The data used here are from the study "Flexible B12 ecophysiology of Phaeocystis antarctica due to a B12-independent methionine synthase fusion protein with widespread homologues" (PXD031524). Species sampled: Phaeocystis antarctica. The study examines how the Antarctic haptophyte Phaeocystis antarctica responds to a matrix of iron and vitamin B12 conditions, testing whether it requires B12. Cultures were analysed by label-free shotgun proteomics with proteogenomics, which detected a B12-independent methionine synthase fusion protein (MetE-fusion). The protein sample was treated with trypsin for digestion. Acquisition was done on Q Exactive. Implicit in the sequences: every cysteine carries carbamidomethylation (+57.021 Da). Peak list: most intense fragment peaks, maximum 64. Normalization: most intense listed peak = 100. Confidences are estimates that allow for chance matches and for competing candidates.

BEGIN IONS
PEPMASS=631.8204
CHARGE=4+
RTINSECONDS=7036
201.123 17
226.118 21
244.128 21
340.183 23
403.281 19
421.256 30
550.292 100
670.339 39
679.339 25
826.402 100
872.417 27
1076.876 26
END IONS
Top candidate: KDPLESIDSGDKVQSVFEEVFR
ID confidence: fairly high, 90%
Competing matches: none close
Formula: C111H174N28O39
Calculated mass: 2523.2493 Da
Intensity explained: 84%
Bonds covered: 6 of 21
From protein: Mg-protoporphyrin IX chelatase (chlI, G9FIB3)
Species: Phaeocystis antarctica
Observed mass: 2523.252 Da
Residues whose order the peaks leave open: K1-D2, P3-S6, I7-V16, V20-R22
Fragment matches: 421.256: y3 +VFR, 550.292: y4 +E, 679.339: y5 +E, 826.402: y6 +F, 244.128: b2 +KD, 670.339: b6, 226.118: b2-H2O, 201.123: internal SI, 340.183: internal PLE